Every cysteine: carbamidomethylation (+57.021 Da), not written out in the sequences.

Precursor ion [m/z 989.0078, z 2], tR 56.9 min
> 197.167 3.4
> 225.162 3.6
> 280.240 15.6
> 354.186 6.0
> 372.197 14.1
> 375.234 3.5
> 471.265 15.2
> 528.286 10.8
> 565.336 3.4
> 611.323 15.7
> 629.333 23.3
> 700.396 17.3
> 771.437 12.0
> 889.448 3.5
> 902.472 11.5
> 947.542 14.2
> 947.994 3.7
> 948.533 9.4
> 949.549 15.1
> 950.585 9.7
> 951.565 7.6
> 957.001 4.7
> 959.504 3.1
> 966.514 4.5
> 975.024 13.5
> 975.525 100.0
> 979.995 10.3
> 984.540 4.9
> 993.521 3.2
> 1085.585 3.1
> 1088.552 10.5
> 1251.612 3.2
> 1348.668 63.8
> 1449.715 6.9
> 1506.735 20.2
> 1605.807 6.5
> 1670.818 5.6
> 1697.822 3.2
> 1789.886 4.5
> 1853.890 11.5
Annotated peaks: 375.234 y3 | 700.396 y6 | 771.437 y7 | 902.472 y8 | 1088.552 y9 | 1251.612 y10 | 1348.668 y11 | 1449.715 y12 | 1506.735 y13 | 1605.807 y14
Best match: (carb)-KSLVGTPYWMAPEVISR (0.85)
Modified residues: carbamylation on the N-terminus
Chemical formula: C90H141N23O25S
Calculated mass: 1976.0190 Da
Precursor error: -9.1 ppm
Backbone bonds with an ion: 10 of 16
Measured neutral mass: 1976.001 Da

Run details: The sample was obtained from Homo sapiens. Sample details: strain: BT-474; material: cultured breast cancer cells; extract: full proteome, hydrophilic strong anion exchange fractionation; fraction: 8. Proteins were subjected to digestion with trypsin. Ions fragmented via HCD.